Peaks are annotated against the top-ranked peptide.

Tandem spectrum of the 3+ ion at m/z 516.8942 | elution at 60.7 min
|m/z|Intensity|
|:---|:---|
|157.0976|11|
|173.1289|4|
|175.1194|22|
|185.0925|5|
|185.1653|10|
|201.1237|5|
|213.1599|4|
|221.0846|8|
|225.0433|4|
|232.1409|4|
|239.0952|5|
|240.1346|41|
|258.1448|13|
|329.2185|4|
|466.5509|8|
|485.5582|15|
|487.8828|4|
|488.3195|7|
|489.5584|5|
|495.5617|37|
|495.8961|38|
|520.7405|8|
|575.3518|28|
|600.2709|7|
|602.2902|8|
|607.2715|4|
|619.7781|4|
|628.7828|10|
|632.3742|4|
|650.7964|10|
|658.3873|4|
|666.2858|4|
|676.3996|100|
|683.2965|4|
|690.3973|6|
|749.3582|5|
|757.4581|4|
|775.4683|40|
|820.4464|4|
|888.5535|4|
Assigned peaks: none made
Putative IDs: unidentified
Measured neutral mass: 1547.661 Da

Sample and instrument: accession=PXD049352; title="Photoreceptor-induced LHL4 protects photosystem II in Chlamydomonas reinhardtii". Source organism: Chlamydomonas reinhardtii. Proteins were cut into peptides with trypsin. Spectra from Orbitrap Exploris 480.